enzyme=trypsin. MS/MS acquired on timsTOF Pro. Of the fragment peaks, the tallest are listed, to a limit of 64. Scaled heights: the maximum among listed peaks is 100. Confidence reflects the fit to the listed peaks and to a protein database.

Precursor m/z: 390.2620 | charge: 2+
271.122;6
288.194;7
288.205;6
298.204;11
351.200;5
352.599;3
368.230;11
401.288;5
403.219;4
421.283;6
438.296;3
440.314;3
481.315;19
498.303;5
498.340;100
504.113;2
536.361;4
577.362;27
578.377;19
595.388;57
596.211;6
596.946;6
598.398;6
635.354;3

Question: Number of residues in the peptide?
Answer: The peptide is 7 residues long.

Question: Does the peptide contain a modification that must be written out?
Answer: The answer is no.

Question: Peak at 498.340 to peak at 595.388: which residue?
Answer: The residue mass of proline (P) is 97.053, which matches the gap of 97.048.

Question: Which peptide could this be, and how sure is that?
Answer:
1. ALPPILR	probable

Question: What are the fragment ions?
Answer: {"288.205": "y2", "401.288": "y3", "498.340": "y4", "595.388": "y5", "298.204": "y5^2", "481.315": "y4-NH3", "578.377": "y5-NH3", "421.283": "int(LPPI)"}

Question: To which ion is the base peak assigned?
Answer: The peak at m/z 498.340 is y4: the last 4 residues (PILR), charge 1+.